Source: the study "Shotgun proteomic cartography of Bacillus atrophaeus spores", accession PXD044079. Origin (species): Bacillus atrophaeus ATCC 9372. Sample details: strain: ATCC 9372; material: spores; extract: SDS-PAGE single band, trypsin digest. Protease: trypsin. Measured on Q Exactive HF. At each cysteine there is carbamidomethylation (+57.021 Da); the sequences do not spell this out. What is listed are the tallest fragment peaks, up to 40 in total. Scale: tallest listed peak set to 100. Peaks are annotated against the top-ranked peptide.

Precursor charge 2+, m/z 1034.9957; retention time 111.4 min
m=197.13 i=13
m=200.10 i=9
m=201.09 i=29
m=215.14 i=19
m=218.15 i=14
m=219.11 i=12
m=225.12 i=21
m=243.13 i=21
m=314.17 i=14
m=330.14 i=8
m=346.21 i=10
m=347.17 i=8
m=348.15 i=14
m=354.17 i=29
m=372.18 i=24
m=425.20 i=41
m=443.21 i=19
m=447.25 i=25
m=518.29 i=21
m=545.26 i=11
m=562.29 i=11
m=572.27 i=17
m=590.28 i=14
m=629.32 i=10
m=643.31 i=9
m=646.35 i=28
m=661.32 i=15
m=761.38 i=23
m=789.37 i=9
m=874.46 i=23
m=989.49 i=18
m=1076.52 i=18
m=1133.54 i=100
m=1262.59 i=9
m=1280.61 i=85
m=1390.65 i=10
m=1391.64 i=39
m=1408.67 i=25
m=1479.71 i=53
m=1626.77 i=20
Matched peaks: 218.15 (y2+), 346.21 (y3+), 447.25 (y4+), 518.29 (y5+), 646.35 (y6+), 761.38 (y7+), 874.46 (y8+), 989.49 (y9+), 1076.52 (y10+), 1133.54 (y11+), 1280.61 (y12+), 1408.67 (y13+), 1479.71 (y14+), 1626.77 (y15+), 243.13 (b2+), 372.18 (b3+), 443.21 (b4+), 590.28 (b5+), 661.32 (b6+), 789.37 (b7+), 629.32 (y6-NH3+), 1390.65 (y13-H2O+), 1391.64 (y13-NH3+), 225.12 (b2-H2O+), 354.17 (b3-H2O+), 425.20 (b4-H2O+), 572.27 (b5-H2O+), 643.31 (b6-H2O+), 215.14 (a2+), 562.29 (a5+), 200.10 (int(AQ)), 201.09 (int(EA)), 219.11 (int(AF)), 314.17 (int(LEA)), 330.14 (int(EAF-H2O)), 347.17 (int(FAQ)), 348.15 (int(EAF))
Putative peptide: ELEAFAQFGSDLDQATQAK [99%]
Mass error: +0.9 ppm | Bonds covered: 16 of 18 | Taxon: Bacillus atrophaeus | Residues whose order the peaks leave open: E1-L2, A18-K19